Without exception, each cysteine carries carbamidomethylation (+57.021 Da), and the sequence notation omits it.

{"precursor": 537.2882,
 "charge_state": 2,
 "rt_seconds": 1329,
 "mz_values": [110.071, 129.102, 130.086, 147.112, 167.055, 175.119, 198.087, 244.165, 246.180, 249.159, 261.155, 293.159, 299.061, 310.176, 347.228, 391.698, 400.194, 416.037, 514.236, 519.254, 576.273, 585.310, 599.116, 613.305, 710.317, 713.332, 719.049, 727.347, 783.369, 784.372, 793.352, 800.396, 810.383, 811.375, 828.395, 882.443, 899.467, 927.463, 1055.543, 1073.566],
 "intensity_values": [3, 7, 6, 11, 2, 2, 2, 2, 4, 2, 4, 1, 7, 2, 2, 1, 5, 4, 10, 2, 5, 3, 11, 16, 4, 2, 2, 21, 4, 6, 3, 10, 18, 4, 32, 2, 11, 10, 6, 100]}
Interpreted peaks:
- 147.112: y1 +K
- 246.180: y2 +V
- 347.228: y3 +T
- 400.194: b3 +RQD
- 514.236: b4 +N
- 613.305: b5 +V
- 727.347: b6 +N
- 828.395: b7 +T
- 927.463: b8 +V
- 129.102: y1-H2O
- 130.086: y1-NH3
- 710.317: b6-NH3
- 810.383: b7-H2O
- 811.375: b7-NH3
- 585.310: a5
- 800.396: a7
- 899.467: a8
- 1073.566: p
Putative peptide: RQDNVNTVK (prob. 0.99)
Chemical formula: C43H76N16O16 | Calculated mass: 1072.5625 Da | Mass error: -0.6 ppm | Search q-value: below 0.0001 | Source protein: Outer dense fiber protein 3 (g.15499, A0A1B6GHM7) | Neutral mass: 1072.562 Da

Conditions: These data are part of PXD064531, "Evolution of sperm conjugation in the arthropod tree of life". Recorded for this sample: organism: Cuerna striata; material: spermatostyles (pooled from several males); extract: SDS-PAGE gel slice, in-gel tryptic digest; fraction: gel slice 4. The peptides result from digestion with trypsin. Instrument of acquisition: Orbitrap Fusion Lumos.